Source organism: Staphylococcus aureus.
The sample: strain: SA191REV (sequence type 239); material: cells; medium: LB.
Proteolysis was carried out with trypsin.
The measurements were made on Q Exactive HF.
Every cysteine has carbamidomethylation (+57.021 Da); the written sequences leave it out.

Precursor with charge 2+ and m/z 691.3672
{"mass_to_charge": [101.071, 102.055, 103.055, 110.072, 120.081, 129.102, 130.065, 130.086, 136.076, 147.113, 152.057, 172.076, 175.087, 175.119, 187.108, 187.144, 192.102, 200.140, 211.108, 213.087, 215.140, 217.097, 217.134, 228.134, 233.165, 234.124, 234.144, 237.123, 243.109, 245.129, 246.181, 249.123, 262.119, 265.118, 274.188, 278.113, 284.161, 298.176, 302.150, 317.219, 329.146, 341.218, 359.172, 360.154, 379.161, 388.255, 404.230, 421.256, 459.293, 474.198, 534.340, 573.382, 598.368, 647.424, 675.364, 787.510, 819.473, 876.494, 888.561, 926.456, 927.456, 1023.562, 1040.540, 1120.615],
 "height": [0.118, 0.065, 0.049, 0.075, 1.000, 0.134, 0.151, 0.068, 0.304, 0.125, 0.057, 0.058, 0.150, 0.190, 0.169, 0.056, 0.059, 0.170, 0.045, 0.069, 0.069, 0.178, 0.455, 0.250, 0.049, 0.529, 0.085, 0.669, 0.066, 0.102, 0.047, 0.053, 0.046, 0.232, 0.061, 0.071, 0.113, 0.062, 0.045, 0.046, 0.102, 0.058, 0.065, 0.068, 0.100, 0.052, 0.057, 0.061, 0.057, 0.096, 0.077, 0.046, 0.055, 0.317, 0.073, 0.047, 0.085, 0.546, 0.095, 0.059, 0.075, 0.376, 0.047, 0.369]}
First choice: NFPFGGDIIFVR (secure)
Monoisotopic mass: 1380.7190 Da; Intensity explained: 48%; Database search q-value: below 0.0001
Fragment matches:
175.119,y1
274.188,y2
421.256,y3
534.340,y4
647.424,y5
819.473,y7
876.494,y8
1023.562,y9
1120.615,y10
262.119,b2
359.172,b3
404.230,y3-NH3
234.124,a2
217.134,internal FP-CO
245.129,internal FP
302.150,internal PFG
474.198,internal PFGGD
120.081,imm(F)
Apparently also in the isolation window: TYNITTLLAAAVK/2 at m/z 689.90, with y1 147.113, y2 246.181, b2 265.118, y3 317.219, b3 379.161, y4 388.255, y5 459.293